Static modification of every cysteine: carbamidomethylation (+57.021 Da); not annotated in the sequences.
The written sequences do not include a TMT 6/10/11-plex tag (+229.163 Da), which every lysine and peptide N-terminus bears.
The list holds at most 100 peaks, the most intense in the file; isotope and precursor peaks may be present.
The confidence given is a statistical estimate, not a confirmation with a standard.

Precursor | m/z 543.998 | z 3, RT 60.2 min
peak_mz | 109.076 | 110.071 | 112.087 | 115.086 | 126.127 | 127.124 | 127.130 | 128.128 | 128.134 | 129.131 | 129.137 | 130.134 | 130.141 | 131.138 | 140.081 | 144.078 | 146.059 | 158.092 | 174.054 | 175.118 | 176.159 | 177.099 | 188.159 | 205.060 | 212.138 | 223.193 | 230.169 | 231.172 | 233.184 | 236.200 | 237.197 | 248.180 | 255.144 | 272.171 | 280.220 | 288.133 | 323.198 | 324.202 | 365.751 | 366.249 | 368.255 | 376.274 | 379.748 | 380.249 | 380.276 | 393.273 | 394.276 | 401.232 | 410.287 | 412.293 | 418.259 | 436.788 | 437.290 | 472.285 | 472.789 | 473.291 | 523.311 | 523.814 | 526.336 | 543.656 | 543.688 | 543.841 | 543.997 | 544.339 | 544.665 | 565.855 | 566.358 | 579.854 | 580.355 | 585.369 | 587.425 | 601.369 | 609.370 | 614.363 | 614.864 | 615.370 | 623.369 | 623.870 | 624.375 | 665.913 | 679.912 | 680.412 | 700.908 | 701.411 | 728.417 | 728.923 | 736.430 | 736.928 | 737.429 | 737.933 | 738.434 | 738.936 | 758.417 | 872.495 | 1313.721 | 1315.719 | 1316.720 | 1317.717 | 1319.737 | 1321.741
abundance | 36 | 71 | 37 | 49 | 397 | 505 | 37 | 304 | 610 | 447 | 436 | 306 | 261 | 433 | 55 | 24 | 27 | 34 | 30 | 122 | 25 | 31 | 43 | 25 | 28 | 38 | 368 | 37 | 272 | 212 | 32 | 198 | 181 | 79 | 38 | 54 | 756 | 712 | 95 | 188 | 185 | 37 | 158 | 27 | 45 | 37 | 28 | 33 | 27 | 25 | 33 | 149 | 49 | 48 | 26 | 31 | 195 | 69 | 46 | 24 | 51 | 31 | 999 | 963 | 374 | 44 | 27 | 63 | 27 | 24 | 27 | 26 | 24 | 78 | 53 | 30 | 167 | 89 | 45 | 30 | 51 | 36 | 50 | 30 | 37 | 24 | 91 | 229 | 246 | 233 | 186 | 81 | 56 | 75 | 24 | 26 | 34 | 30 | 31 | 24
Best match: GNKPW[Trp->Kynurenin]ISLPR
Match confidence: 0.90
Could also be: none close
Modifications: oxidation to kynurenine on W5
Observed mass: 1628.972 Da
Residues whose order the peaks leave open: G1-N2, P4-W5
Marked peaks:
ion	m/z
imm(R-NH3)	112.087
reporter ion	126.127
reporter ion	127.124
reporter ion	127.130
reporter ion	128.128
reporter ion	128.134
reporter ion	129.131
reporter ion	129.137
reporter ion	130.134
reporter ion	130.141
reporter ion	131.138
y1-NH3+	158.092
y1+	175.118
whole tag	230.169
whole tag isotope	231.172
y2-NH3+	255.144
y2+	272.171
b3++	379.748
b3++ isotope	380.249
b2+	401.232
y4+	472.285
y4+ isotope	473.291
b5++	523.311
b5++ isotope	523.814
precursor+++	543.997
b6++	579.854
b6++ isotope	580.355
y5+	585.369
b7-H2O++	614.363
b7-H2O++ isotope	614.864
b7-H2O++ 2nd isotope	615.370
b7++	623.369
b7++ isotope	623.870
b7++ 2nd isotope	624.375
b8++	679.912
b8++ isotope	680.412
y6-NH3+	758.417
y7+	872.495

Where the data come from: Organism: Mus musculus. Conditions of this sample: material: CD4+ T cell blasts; extract: streptavidin affinity purification; mixed: p110δ-AviTag vs control pull-down, unstimulated vs TCR-stimulated. The proteins underwent trypsin digestion. MS/MS on Q Exactive Plus, fragmentation by HCD.